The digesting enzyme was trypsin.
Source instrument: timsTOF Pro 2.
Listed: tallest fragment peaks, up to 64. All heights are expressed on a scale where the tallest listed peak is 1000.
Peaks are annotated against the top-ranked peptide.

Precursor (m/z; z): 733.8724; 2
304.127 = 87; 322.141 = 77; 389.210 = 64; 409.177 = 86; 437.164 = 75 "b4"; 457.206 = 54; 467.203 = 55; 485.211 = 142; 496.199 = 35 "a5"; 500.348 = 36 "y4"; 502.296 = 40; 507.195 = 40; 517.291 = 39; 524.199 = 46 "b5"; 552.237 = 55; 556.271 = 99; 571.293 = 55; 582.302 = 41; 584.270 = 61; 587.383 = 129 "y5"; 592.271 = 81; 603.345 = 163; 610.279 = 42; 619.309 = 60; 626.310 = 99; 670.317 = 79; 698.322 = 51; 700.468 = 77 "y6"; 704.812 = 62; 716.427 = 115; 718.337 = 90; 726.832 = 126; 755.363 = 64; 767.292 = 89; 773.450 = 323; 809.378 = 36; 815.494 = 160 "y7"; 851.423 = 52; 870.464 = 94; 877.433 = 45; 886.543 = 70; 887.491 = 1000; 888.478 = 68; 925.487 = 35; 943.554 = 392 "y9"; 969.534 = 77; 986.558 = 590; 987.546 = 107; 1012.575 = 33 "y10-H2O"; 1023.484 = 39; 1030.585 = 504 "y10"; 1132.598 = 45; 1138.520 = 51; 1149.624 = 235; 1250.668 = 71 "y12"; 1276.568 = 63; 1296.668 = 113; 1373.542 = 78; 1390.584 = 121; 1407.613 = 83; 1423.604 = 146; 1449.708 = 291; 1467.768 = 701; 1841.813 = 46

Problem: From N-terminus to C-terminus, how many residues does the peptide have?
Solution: It has 14 residues.

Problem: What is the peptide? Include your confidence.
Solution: TDGYSGADISIIVR
Chance of being right: 99%

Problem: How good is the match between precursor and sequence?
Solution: Theory gives m/z 733.8779; the error is then -7.5 ppm.

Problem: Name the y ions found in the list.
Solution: y4, y5, y6, y7, y9, y10 and y12.

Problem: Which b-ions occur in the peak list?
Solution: b4 and b5.

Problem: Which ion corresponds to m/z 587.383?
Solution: m/z 587.383 represents y5, namely the last 5 residues (SIIVR), charge 1+.